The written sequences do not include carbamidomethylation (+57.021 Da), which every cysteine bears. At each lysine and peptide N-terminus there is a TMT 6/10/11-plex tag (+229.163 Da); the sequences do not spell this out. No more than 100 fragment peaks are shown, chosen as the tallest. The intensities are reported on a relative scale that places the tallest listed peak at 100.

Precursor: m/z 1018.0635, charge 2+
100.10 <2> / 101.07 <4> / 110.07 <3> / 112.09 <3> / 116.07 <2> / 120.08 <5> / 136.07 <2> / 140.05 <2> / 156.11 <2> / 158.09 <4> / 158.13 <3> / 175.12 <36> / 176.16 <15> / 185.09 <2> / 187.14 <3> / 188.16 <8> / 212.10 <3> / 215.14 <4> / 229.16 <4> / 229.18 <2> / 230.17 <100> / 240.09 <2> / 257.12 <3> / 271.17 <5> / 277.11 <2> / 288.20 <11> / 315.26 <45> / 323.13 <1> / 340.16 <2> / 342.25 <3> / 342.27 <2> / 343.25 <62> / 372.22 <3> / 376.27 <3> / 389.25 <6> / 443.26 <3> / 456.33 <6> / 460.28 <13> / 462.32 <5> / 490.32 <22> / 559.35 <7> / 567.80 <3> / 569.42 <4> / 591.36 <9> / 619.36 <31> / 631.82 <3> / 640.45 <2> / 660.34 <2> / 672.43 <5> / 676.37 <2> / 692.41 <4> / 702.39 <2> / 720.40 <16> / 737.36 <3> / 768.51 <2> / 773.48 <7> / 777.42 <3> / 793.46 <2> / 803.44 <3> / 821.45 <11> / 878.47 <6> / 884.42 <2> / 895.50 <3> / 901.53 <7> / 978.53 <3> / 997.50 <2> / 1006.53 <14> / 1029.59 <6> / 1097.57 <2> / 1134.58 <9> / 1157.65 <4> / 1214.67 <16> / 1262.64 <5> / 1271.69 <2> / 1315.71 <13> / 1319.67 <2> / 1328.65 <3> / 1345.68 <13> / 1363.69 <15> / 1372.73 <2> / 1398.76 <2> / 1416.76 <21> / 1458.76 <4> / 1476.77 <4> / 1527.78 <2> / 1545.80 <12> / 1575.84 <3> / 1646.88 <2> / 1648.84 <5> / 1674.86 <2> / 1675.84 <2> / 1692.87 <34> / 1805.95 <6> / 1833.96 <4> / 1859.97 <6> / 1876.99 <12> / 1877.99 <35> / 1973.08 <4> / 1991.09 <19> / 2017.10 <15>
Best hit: IFETTGQQQTLVATLR [high, 99%]
Modified residues: only the fixed ones
Monoisotopic mass: 2034.1312 Da
Precursor error: -9.2 ppm
Share of listed intensity explained: 75%
Organism: Nematostella vectensis
Measured neutral mass: 2034.112 Da
Residues whose order the peaks leave open: none
Ions assigned: 175.12 is y1, 288.20 is y2, 389.25 is y3, 460.28 is y4, 559.35 is y5, 672.43 is y6, 773.48 is y7, 901.53 is y8, 1029.59 is y9, 1157.65 is y10, 1214.67 is y11, 1315.71 is y12, 1416.76 is y13, 1545.80 is y14, 1692.87 is y15, 343.25 is b1, 490.32 is b2, 619.36 is b3, 720.40 is b4, 821.45 is b5, 878.47 is b6, 1006.53 is b7, 1134.58 is b8, 1262.64 is b9, 1363.69 is b10, 1476.77 is b11, 1575.84 is b12, 1646.88 is b13, 158.09 is y1-NH3, 271.17 is y2-NH3, 372.22 is y3-NH3, 443.26 is y4-NH3, 1398.76 is y13-H2O, 1527.78 is y14-H2O, 1674.86 is y15-H2O, 1675.84 is y15-NH3, 702.39 is b4-H2O, 803.44 is b5-H2O, 1345.68 is b10-H2O, 1458.76 is b11-H2O, 315.26 is a1, 462.32 is a2, 591.36 is a3, 692.41 is a4, 793.46 is a5, 978.53 is a7, 187.14 is TL-CO internal, 215.14 is TL internal, 257.12 is QQ internal, 277.11 is FE internal, 101.07 is immonium Q, 112.09 is immonium R-NH3, 120.08 is immonium F, 230.17 is cleaved tag

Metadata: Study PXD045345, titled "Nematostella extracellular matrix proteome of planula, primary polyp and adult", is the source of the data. The sample under study is from Nematostella vectensis. The sample: material: decellularized mesoglea (extracellular matrix). Proteins were cut into peptides with trypsin. The mass spectrometer was Q Exactive.